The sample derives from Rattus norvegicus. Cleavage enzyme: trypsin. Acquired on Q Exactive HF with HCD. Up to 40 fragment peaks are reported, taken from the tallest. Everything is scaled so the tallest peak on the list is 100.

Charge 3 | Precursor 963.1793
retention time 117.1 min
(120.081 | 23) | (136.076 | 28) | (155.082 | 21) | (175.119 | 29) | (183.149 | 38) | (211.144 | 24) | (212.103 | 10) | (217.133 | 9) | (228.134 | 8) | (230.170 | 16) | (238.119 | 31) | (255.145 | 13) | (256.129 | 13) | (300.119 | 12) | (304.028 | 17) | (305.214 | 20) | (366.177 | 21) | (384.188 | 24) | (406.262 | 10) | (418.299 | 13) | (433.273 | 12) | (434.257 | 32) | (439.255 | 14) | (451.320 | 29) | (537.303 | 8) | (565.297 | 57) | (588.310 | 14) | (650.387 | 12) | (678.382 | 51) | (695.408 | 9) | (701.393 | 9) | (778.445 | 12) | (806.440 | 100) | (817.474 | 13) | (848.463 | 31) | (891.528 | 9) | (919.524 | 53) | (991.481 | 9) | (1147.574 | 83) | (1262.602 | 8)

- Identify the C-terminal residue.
  R, that is, arginine.

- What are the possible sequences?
  #1 [+304.2071]-EMIQLPGTQPILDPSDFLGLQDR, probability 99%

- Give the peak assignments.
  m/z 175.119: y1
m/z 588.310: y5
m/z 701.393: y6
m/z 848.463: y7
m/z 1147.574: y10
m/z 1262.602: y11
m/z 434.257: b1
m/z 565.297: b2
m/z 678.382: b3
m/z 806.440: b4
m/z 919.524: b5
m/z 406.262: a1
m/z 537.303: a2
m/z 650.387: a3
m/z 778.445: a4
m/z 891.528: a5
m/z 155.082: int. PG
m/z 183.149: int. LP-28
m/z 211.144: int. LP
m/z 238.119: int. PGT-18
m/z 256.129: int. PGT
m/z 300.119: int. DPS
m/z 384.188: int. PGTQ
m/z 439.255: int. PILD
m/z 120.081: immonium F
m/z 305.214: whole tag

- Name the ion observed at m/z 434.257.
  The identity of the m/z 434.257 peak is b1: the first residue (E), charge 1+.

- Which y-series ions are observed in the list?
  y1, y5, y6, y7, y10 and y11.

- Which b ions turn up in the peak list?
  b1, b2, b3, b4 and b5.

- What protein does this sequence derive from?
  NADPH:adrenodoxin oxidoreductase, mitochondrial (Fdxr, P56522), residues 246 to 268.